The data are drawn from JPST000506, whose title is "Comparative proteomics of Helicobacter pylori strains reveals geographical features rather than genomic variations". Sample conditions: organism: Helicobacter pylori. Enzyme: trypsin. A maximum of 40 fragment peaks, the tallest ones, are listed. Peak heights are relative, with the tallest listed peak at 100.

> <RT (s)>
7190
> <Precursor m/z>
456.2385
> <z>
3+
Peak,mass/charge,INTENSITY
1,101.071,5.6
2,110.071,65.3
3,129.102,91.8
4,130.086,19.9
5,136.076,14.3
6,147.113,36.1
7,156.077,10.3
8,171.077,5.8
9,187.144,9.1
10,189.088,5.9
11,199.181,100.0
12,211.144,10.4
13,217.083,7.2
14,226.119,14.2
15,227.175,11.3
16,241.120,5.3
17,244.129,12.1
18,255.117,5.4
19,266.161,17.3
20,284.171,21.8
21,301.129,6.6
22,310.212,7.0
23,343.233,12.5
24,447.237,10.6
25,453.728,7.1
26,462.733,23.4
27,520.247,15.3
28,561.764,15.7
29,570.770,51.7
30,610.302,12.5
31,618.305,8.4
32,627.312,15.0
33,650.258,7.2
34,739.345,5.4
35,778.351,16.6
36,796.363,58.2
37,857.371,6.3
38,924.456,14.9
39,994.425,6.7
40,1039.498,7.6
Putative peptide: IITDKGEYYHK
Reliability: confident, 99%
Elemental formula: C63H95N15O19
Error: +0.6 ppm
Matched intensity: 86%
Bonds covered: 10 of 10
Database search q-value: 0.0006
Precursor neutral mass: 1365.694 Da
Order taken from the database: none
Fragment ions:
immonium H	110.071
y1-18	129.102
y1-17	130.086
immonium Y	136.076
y1	147.113
int TD-28	189.088
a2	199.181
int TD	217.083
b2	227.175
int DK	244.129
y2-18	266.161
y2	284.171
int YH	301.129
b3-18	310.212
y3	447.237
y7-18^2	453.728
y7^2	462.733
y8^2	520.247
y9-18^2	561.764
y9^2	570.770
y4	610.302
y10-18^2	618.305
y10^2	627.312
y5	739.345
y6-18	778.351
y6	796.363
y7	924.456